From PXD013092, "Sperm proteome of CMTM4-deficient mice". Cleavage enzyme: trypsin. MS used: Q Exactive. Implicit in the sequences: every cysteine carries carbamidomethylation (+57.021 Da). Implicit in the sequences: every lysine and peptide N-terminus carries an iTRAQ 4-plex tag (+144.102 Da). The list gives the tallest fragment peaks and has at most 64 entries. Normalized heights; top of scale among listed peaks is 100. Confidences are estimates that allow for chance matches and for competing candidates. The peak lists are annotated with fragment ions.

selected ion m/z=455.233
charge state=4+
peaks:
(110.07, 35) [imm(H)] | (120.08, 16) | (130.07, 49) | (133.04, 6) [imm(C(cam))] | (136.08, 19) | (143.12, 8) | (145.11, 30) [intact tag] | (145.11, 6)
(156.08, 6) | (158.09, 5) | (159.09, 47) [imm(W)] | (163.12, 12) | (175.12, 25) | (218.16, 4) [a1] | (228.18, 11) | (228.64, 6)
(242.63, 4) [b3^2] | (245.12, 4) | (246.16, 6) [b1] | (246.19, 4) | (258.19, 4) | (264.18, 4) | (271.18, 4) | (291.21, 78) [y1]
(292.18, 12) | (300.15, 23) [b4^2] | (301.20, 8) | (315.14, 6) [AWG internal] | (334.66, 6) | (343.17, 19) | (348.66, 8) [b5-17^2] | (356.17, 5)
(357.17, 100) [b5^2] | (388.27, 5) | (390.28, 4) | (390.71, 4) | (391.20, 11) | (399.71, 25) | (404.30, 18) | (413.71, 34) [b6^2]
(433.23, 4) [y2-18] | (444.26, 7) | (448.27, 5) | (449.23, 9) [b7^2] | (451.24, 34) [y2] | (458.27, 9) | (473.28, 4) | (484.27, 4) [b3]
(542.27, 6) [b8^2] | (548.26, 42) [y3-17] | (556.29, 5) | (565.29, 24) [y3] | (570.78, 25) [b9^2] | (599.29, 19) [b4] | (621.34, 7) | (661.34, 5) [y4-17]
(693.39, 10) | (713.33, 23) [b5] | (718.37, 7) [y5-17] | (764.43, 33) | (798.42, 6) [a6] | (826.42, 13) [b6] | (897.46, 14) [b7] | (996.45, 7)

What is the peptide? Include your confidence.
TTHDNLAWGLNCK
Confidence: 99%

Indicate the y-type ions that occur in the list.
y1, y2 and y3.

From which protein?
Tektin-like protein 1 (Tektl1, Q9D4K7), residues 438 to 450.